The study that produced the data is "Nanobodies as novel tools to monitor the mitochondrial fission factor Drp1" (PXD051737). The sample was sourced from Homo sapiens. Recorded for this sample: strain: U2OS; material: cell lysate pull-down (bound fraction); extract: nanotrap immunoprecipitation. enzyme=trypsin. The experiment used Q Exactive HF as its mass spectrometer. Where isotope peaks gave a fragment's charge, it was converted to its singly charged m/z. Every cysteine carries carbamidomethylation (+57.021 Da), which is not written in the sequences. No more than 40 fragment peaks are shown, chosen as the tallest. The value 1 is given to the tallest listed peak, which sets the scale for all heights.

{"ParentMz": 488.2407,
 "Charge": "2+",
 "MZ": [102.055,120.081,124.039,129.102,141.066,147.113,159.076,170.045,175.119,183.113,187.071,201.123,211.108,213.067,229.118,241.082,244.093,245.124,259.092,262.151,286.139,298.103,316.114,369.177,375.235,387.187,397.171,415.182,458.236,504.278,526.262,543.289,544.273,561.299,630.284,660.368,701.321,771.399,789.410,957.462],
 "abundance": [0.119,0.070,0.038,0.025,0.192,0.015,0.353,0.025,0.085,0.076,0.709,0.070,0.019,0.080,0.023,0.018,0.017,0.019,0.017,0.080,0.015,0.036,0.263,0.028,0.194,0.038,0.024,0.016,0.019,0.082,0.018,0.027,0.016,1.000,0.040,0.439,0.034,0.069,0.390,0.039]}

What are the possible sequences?
GEEVGELSR
Probability correct: 0.99

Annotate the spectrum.
561.299 y5, 187.071 b2, 660.368 y6, 789.410 y7, 159.076 a2, 316.114 b3, 375.235 y3, 102.055 Imm-E, 175.119 y1, 504.278 y4, 262.151 y2, 183.113 internal LS-H2O, 201.123 internal LS, 771.399 y7-H2O, 387.187 a4, 298.103 b3-H2O, 543.289 y5-H2O, 397.171 b4-H2O, 229.118 internal EV, 245.124 y2-NH3, 211.108 internal EV-H2O, 241.082 internal EE-H2O, 259.092 internal EE, 415.182 b4, 544.273 y5-NH3, 286.139 internal EVG

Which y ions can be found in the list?
y1, y2, y3, y4, y5, y6 and y7.

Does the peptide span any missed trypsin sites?
It has none.